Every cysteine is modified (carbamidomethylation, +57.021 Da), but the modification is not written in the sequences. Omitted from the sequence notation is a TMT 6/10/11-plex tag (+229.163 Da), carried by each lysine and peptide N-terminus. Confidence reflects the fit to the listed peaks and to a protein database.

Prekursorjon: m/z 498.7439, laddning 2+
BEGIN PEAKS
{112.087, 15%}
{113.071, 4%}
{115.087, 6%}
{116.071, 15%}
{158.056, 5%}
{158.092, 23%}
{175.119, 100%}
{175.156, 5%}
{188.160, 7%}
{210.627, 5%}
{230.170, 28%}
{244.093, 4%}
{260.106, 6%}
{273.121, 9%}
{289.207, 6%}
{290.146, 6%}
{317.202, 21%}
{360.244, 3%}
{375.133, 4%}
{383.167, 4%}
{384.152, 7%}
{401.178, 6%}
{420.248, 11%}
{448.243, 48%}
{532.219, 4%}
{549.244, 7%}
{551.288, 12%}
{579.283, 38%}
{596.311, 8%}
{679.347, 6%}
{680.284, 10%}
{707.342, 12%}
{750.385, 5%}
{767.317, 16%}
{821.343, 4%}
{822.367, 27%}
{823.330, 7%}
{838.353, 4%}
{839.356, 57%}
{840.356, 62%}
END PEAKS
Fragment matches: 175.119 = y1 +R; 290.146 = y2 +D; 549.244 = y5 +MGA; 680.284 = y6 +M; 317.202 = b1 +S; 448.243 = b2 +M; 579.283 = b3 +M; 707.342 = b5 +GA; 822.367 = b6 +D; 158.092 = y1-NH3; 273.121 = y2-NH3; 401.178 = y4-NH3; 532.219 = y5-NH3; 289.207 = a1; 420.248 = a2; 551.288 = a3; 679.347 = a5; 244.093 = int(GAD); 260.106 = int(MGA); 375.133 = int(MGAD); 112.087 = imm. R-NH3; 230.170 = cleaved tag
Peptide call: SMMGADR
Probability correct: 55%
Other candidates: MSMGADR - 20%; anything else - 25%

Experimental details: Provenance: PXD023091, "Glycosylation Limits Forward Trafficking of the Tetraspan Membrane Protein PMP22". The sample was obtained from Homo sapiens. The sample: strain: HEK293; material: cell lysate; treatment: anti-myc co-immunoprecipitation (PMP22 bait); extract: anti-myc immunoprecipitate; method: TMT 6-plex, MudPIT LC-MS/MS. Enzyme: trypsin. Fragment ions were generated by HCD.